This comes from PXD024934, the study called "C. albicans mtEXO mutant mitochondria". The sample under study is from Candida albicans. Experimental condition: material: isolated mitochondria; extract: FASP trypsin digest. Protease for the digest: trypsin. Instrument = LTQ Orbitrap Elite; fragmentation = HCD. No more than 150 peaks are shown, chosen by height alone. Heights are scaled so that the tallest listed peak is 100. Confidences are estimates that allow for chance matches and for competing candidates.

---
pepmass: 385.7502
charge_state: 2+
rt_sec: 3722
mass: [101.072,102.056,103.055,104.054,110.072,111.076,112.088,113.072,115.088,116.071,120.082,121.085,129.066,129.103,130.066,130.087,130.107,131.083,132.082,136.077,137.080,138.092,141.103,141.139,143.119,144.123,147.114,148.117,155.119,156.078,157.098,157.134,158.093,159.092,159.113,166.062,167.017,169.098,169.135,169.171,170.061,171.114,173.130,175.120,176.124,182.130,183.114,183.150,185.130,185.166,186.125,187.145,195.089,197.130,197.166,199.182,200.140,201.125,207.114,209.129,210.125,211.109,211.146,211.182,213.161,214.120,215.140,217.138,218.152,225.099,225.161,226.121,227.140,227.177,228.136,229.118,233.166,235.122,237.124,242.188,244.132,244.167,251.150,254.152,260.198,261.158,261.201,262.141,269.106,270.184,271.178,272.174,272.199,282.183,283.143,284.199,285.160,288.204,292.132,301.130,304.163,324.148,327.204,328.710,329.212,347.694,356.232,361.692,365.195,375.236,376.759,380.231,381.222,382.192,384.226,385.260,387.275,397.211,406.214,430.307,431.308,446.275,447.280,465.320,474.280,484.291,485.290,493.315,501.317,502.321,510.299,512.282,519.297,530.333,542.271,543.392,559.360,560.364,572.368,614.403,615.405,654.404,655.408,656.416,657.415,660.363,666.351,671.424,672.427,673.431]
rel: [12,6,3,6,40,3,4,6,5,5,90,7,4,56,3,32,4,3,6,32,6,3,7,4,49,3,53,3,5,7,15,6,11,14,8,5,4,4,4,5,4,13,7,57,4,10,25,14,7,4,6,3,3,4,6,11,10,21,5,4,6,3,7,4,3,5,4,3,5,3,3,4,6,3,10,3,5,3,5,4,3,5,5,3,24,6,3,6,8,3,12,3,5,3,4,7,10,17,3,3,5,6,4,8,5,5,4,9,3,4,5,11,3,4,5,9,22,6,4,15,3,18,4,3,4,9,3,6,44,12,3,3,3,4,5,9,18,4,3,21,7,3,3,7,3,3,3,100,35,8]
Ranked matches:
  VGIRTPK (0.95)
Mods: none
Formula: C34H63N11O9
Monoisotopic mass: 769.4810 Da
Error: +6.3 ppm
Intensity explained: 29%
Bonds covered: 5 of 6
Source protein: alpha-mannosidase (AMS1, Q5AF38)
Taxon: Candida albicans
Precursor neutral mass: 769.486 Da
Order taken from the database: R4-T5
Assignments: 671.424 is y6, 129.103 is a2, 147.114 is y1, 501.317 is y4, 672.427 is y6 M+1, 130.087 is y1-NH3, 614.403 is y5, 157.098 is b2, 502.321 is y4 M+1, 484.291 is y4-NH3, 673.431 is y6 M+2, 615.405 is y5 M+1, 227.140 is y2-NH3, 244.167 is y2, 327.204 is y3-H2O, 130.107 is a2 M+1, 242.188 is a3, 112.088 is imm R-NH3, 148.117 is y1 M+1, 270.184 is b3, 485.290 is y4-NH3 M+1